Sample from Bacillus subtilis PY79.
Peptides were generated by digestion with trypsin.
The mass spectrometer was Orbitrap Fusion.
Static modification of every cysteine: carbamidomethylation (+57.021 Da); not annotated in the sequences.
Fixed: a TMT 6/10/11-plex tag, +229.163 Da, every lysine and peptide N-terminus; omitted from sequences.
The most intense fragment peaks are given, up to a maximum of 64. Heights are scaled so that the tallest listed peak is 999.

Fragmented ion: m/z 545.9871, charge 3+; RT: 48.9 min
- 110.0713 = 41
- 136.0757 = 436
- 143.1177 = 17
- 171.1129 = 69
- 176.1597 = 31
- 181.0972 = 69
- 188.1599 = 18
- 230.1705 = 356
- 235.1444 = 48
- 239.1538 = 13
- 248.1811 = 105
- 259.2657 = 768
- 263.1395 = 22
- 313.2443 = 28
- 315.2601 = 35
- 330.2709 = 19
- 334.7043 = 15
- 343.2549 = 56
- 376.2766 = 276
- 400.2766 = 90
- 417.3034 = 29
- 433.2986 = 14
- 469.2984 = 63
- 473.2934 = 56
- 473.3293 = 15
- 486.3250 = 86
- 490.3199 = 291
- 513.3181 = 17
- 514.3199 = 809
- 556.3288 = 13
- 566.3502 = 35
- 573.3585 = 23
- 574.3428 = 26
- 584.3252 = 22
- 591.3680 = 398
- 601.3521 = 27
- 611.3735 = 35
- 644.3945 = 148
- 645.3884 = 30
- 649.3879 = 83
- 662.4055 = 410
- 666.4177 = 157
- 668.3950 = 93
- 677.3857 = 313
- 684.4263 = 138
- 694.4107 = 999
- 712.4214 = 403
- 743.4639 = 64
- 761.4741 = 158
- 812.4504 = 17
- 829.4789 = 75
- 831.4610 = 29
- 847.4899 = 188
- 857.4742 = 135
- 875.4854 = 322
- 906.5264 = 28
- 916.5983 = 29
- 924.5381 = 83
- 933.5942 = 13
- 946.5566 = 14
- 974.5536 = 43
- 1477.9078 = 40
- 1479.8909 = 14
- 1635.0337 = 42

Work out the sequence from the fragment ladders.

Precursor record: m/z 545.9871 | charge 3+ | neutral mass 1634.939 Da.

y series, C-terminal residue first, counted from water plus a proton (19.018):
y1 376.2766: +357.2588 = K(+229.16)
y2 490.3199: +114.0433 = N
y3 591.3680: +101.0481 = T
y4 662.4055: +71.0375 = A
y5 761.4741: +99.0686 = V
y6 924.5381: +163.0640 = Y
Gap between the last y ion and the whole peptide (MH+): 711.41 = an unresolved gap

b ladder from the N-terminus, baseline proton = 1.007:
b1 343.2549: +342.2476 = L/I with the terminal +229.16
b2 400.2766: +57.0217 = G
b3 514.3199: +114.0433 = N
b4 611.3735: +97.0536 = P
b5 712.4214: +101.0479 = T
b6 875.4854: +163.0640 = Y
b7 974.5536: +99.0682 = V

The spectrum matches LGNPTYVATNK, whose calculated mass is 1634.940 Da. The mass differences alone cannot distinguish L from I.

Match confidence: near certain
Fragment matches: 136.0757 imm Y; 143.1177 VA-CO internal; 171.1129 VA internal; 230.1705 whole tag; 235.1444 YV-CO internal; 263.1395 YV internal; 315.2601 a1; 343.2549 b1; 376.2766 y1; 400.2766 b2; 473.2934 y2-NH3; 486.3250 a3; 490.3199 y2; 514.3199 b3; 573.3585 y3-H2O; 574.3428 y3-NH3; 591.3680 y3; 611.3735 b4; 644.3945 y4-H2O; 662.4055 y4; 684.4263 a5; 694.4107 b5-H2O; 712.4214 b5; 743.4639 y5-H2O; 761.4741 y5; 847.4899 a6; 857.4742 b6-H2O; 875.4854 b6; 906.5264 y6-H2O; 924.5381 y6; 946.5566 a7; 974.5536 b7